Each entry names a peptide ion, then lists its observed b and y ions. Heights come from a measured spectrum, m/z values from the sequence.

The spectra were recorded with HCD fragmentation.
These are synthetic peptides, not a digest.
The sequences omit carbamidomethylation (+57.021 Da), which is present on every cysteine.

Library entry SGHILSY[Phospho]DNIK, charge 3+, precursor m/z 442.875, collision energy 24
147.1128	36	y1
254.6475	9	b5++
260.1969	21	y2
282.1197	48	b3
298.1635	8	b6++
366.6518	2	y5++
374.2398	20	y3
395.2037	63	b4
410.1678	100	y6++
419.6784	3	b7++
466.7099	14	y7++
477.1919	3	b8++
489.2667	52	y4
508.2878	60	b5
534.2133	2	b9++
591.7814	3	y9++
595.3198	16	b6
620.2921	28	y10++
732.2964	79	y5
819.3284	89	y6
838.3495	2	b7
932.4125	7	y7
953.3765	6	b8
1045.4966	3	y8
1067.4193	15	b9

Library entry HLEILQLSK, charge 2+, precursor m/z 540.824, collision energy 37
147.1128	30	y1
234.1448	62	y2
251.1503	100	b2
303.6841	8	b5++
347.2289	26	y3
367.7134	2	b6++
380.1928	28	b3
475.2875	10	y4
493.2769	45	b4
588.3715	10	y5
606.3610	29	b5
701.4556	5	y6
734.4196	21	b6
830.4982	15	y7
847.5036	3	b7
943.5823	9	y8

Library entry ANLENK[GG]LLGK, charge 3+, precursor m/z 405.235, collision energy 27
147.1128	22	y1
186.0873	53	b2
204.1343	100	y2
215.6548	2	y4++
299.1714	9	b3
317.2183	77	y3
336.7238	5	y5++
393.7452	10	y6++
428.2140	5	b4
430.3024	46	y4
458.2665	6	y7++
514.8086	29	y8++
542.2569	4	b5
571.8300	6	y9++
672.4403	11	y5
784.3948	6	b6
786.4832	26	y6
915.5258	20	y7

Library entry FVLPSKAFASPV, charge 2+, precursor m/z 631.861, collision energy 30
118.0863	2	y1
215.1390	100	y2
247.1441	86	b2
302.1711	10	y3
360.2282	11	b3
373.2082	1	y4
452.2504	15	y9++
508.7924	8	y10++
591.3137	1	y6
719.4086	2	y7
743.4450	2	b7
806.4407	4	y8
890.5134	2	b8
903.4935	58	y9
961.5505	3	b9
1016.5775	15	y10
1048.5826	10	b10

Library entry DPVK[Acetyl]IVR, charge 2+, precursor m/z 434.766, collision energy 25
175.1190	17	y1
213.0870	26	b2
274.1874	23	y2
279.1921	2	y4++
312.1554	16	b3
328.7263	20	y5++
377.2527	93	y6++
387.2714	40	y3
482.2609	19	b4
557.3770	100	y4
595.3450	5	b5
656.4454	52	y5
694.4134	3	b6
753.4981	2	y6

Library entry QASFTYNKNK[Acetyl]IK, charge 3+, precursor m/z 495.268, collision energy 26
147.1128	10	y1
200.1030	4	b2
260.1969	4	y2
336.7238	5	y5++
393.7452	11	y6++
430.3024	5	y3
475.2769	28	y7++
525.8007	100	y8++
544.3453	17	y4
599.3350	37	y9++
642.8510	72	y10++
669.3461	2	b11++
672.4403	9	y5
678.3695	19	y11++
786.4832	12	y6
949.5466	4	y7
1050.5942	3	y8
1054.4952	1	b9

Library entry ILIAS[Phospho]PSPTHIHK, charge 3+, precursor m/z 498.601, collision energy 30
147.1128	37	y1
227.1754	100	b2
284.1717	35	y2
366.7112	24	y6++
397.2558	16	y3
458.7536	34	y8++
534.3147	17	y4
542.2528	10	y9++
577.7714	10	y10++
634.3134	38	y11++
690.8554	29	y12++
732.4152	62	y6
819.4471	19	y7
916.4999	41	y8

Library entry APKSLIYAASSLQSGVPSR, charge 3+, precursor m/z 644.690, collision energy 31
169.0972	6	b2
175.1190	16	y1
359.2037	81	y3
365.6957	4	y7++
387.2314	6	b7++
422.7500	17	b8++
458.2722	24	y4
497.3082	6	b5
515.2936	50	y5
602.3256	100	y6
610.3923	26	b6
730.3842	94	y7
773.4556	19	b7
843.4683	26	y8
844.4927	25	b8
915.5298	19	b9
930.5003	17	y9
1002.5618	7	b10
1017.5323	20	y10
1088.5695	7	y11
1089.5939	12	b11
1202.6780	5	b12